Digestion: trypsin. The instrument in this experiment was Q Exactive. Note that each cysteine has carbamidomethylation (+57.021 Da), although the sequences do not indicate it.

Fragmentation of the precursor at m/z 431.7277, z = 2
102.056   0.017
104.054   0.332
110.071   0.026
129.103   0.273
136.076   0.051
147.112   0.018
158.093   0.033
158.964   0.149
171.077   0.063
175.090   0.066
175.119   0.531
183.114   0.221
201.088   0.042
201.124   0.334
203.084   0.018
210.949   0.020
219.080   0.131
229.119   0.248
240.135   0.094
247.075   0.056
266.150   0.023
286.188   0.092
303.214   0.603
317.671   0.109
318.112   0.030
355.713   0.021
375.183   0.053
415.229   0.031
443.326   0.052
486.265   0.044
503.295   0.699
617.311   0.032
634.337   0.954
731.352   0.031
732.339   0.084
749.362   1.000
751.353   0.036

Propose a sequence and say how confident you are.
LDMAEKR (99%)

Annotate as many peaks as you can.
{"175.119": "y1", "303.214": "y2", "503.295": "y4", "634.337": "y5", "317.671": "y5++", "749.362": "y6", "375.183": "y6++", "229.119": "b2", "158.093": "y1-NH3", "286.188": "y2-NH3", "415.229": "y3-NH3", "486.265": "y4-NH3", "617.311": "y5-NH3", "731.352": "y6-H2O", "732.339": "y6-NH3", "201.124": "a2", "175.090": "int(MA-CO)", "201.088": "int(AE)", "203.084": "int(MA)", "219.080": "int(DM-CO)", "247.075": "int(DM)", "318.112": "int(DMA)", "102.056": "immonium E", "104.054": "immonium M"}

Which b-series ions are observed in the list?
b2.